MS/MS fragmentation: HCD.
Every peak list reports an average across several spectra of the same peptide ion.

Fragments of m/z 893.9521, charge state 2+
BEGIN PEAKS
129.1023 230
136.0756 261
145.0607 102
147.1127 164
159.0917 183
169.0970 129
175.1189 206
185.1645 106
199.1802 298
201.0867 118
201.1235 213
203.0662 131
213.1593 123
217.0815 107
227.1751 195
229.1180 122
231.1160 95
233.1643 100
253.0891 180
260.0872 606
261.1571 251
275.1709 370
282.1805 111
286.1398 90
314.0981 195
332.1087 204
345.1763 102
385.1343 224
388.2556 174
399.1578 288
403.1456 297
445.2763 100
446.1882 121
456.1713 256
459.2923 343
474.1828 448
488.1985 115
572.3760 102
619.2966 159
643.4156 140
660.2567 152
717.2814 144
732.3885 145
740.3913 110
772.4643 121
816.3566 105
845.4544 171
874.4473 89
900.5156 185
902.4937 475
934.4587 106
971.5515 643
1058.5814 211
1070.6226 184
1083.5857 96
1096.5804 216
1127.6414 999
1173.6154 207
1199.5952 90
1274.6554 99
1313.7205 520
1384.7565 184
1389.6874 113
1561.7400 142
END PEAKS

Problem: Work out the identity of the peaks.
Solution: 129.1023 -> y1-H2O, 147.1127 -> y1, 159.0917 -> immonium W, 201.0867 -> internal EA, 201.1235 -> y2-NH3, 203.0662 -> b2, 217.0815 -> internal SE, 275.1709 -> y3, 314.0981 -> b3-H2O, 332.1087 -> b3, 385.1343 -> b4-H2O, 388.2556 -> y4, 403.1456 -> b4, 446.1882 -> a5, 456.1713 -> b5-H2O, 459.2923 -> y5, 474.1828 -> b5, 572.3760 -> y6, 643.4156 -> y7, 660.2567 -> b6, 717.2814 -> b7, 816.3566 -> b8, 900.5156 -> y9, 971.5515 -> y10, 1070.6226 -> y11, 1127.6414 -> y12, 1313.7205 -> y13, 1384.7565 -> y14

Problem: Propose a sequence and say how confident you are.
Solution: N[Deamidated]SEAAWGVAQEAIAIGAK
Match confidence: firm, 99%

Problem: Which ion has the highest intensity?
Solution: The annotation at m/z 1127.6414 is y12, which stands for the last 12 residues (GVAQEAIAIGAK), charge 1+.

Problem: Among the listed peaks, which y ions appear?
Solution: y1, y3, y4, y5, y6, y7, y9, y10, y11, y12, y13 and y14.

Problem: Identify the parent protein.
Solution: Uncharacterized protein YccU (yccU, P75874), residues 79 to 96.